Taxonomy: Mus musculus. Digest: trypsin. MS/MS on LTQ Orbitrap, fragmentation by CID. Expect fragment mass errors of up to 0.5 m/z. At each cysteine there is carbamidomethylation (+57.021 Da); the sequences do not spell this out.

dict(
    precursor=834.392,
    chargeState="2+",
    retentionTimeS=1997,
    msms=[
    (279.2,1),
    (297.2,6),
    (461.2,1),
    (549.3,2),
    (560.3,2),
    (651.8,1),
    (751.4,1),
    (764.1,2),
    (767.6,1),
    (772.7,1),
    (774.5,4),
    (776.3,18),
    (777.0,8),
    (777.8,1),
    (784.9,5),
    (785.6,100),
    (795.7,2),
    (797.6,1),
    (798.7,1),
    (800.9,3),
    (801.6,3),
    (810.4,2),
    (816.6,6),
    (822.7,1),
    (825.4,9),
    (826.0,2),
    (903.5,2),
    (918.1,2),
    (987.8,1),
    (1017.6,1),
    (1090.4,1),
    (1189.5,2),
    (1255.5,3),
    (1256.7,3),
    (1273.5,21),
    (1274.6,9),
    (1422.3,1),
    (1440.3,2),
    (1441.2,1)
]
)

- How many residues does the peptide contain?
  The peptide is 15 residues long.

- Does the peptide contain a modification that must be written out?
  Yes, the peptide has phosphorylation on S3.

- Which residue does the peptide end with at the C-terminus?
  R (arginine).

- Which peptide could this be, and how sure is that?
  RAS[+79.9663]PGSEELTVTNAR, 98%

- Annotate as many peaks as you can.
  297.2 b3-H3PO4+, 461.2 y4+, 774.5 y7+, 785.6 precursor-H3PO4++, 825.4 precursor-H2O++, 1189.5 b11-H2O+, 1255.5 y12-H2O+, 1273.5 y12+, 1274.6 y12+ iso1

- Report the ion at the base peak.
  That peak, m/z 785.6, is precursor-H3PO4++: the whole peptide after loss of phosphoric acid.

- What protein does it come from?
  Kinesin-like protein KIFC1 (Kifc1, Q9QWT9), residues 490 to 504 (shared; other genes: 1).

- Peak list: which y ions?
  y4, y7 and y12.

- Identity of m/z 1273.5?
  The peak at m/z 1273.5 is y12+: the last 12 residues (PGSEELTVTNAR), charge 1+.